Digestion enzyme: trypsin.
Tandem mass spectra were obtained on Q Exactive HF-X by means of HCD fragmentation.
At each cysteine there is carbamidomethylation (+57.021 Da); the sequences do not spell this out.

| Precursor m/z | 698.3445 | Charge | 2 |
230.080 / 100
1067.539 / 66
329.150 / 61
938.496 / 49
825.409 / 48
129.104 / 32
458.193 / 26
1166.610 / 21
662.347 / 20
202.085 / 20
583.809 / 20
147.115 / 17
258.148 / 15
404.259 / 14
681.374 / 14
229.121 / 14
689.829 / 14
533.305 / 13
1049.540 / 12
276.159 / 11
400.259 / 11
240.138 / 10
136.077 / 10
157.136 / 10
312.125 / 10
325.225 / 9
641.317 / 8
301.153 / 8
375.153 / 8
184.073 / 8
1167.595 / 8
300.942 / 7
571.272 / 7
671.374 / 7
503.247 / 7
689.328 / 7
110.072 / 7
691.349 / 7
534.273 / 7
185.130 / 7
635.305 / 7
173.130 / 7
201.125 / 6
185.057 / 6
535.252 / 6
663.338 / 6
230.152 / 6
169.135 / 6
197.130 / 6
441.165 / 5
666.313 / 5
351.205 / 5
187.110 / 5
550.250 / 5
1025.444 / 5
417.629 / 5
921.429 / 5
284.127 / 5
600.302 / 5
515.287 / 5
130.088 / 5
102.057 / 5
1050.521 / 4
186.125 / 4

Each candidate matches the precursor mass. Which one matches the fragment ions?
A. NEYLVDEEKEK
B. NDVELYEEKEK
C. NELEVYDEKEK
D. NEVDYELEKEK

Answer: B
Series b and y, matched ions: 4 for A, 13 for B, 3 for C and 5 for D.

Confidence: 99%
Labelled peaks:
230.08	b(2)
1067.54	y(8)
329.15	b(3)
938.50	y(7)
825.41	y(6)
129.10	y(1)-H2O
458.19	b(4)
1166.61	y(9)
662.35	y(5)
202.09	a(2)
583.81	y(9) 2+
147.12	y(1)
258.15	y(2)-H2O
404.26	y(3)
229.12	int(VE)
689.83	precursor-NH3 2+
533.31	y(4)
276.16	y(2)
136.08	Y immonium
312.13	b(3)-NH3
641.32	y(10) 2+
301.15	a(3)
534.27	y(8) 2+
201.13	int(VE-CO)
441.17	b(4)-NH3
515.29	y(4)-H2O
130.09	y(1)-NH3
102.06	E immonium
1050.52	y(8)-NH3